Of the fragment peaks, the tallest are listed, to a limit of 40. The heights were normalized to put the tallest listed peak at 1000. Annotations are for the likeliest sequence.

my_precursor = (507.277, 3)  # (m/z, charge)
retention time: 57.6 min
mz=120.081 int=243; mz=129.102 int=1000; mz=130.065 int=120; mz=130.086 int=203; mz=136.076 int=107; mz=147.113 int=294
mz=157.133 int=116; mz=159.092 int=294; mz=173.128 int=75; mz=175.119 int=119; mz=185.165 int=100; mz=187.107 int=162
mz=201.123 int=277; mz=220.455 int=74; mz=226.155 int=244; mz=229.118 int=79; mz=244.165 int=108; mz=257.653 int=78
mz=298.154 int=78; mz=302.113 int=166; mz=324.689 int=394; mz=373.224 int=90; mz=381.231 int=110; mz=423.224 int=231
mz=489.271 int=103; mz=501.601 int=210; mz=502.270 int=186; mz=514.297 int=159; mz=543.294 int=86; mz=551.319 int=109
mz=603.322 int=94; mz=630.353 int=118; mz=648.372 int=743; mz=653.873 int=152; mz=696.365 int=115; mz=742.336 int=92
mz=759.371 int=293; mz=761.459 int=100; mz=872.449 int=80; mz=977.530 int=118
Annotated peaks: {"120.081": "immonium F", "129.102": "y1-18", "130.086": "y1-17", "147.113": "y1", "159.092": "immonium W", "173.128": "LS-28 internal", "201.123": "LS internal", "226.155": "PK internal", "229.118": "DL internal", "298.154": "b2-17", "302.113": "WD internal", "324.689": "y5(2+)", "373.224": "PKF internal", "381.231": "y6(2+)", "423.224": "y3", "489.271": "y8(2+)", "501.601": "precursor-17(3+)", "543.294": "b4", "551.319": "y4", "603.322": "y10(2+)", "648.372": "y5", "696.365": "y11(2+)", "742.336": "b6-17", "759.371": "b6", "761.459": "y6", "872.449": "b7", "977.530": "y8"}
Assignment: KWDLSELPKFEK
Chance of being right: 99%
Molecular formula: C72H110N16O20
Organism: Homo sapiens

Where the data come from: Sample from Homo sapiens. Sample conditions: strain: HEK293; material: cell lysate; extract: GFP-Trap affinity pull-down. Proteolysis was carried out with trypsin. Instrument = Q Exactive HF-X; fragmentation = HCD.